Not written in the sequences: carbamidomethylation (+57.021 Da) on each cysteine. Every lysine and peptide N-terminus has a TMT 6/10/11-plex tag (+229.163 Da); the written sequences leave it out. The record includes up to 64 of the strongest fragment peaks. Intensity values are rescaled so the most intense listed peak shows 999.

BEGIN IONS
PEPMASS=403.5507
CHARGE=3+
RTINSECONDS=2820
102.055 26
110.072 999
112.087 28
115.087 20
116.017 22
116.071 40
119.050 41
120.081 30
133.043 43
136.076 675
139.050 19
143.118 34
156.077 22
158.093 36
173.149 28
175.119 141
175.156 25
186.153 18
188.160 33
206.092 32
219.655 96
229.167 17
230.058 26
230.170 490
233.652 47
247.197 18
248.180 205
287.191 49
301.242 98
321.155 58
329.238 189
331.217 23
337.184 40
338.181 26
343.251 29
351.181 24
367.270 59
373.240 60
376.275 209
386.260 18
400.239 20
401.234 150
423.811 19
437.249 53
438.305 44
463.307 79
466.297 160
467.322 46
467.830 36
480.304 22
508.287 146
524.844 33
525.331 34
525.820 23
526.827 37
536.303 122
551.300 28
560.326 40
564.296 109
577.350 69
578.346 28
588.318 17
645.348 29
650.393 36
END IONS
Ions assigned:
175.119,y(1)
338.181,y(2)
437.249,y(3)
508.287,y(4)
645.348,y(5)
287.191,b(1)
401.234,b(2)
564.296,b(3)
351.181,b(4)^2
158.093,y(1)-17
321.155,y(2)-17
373.240,a(2)
536.303,a(3)
110.072,imm. H
112.087,imm. R-17
136.076,imm. Y
230.170,whole tag
Peptide candidates:
- GNYHAVYR | 0.99
Modified residues: only the fixed ones; Intensity explained: 58%; Backbone bonds with an ion: 7 of 7; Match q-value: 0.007; Source protein: EF-hand domain-containing protein (A0A3Q2I6I4); Taxon: Equus caballus

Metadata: Taxon: Equus caballus. Enzymatic digestion was performed using trypsin. Spectrometer: Q Exactive Plus.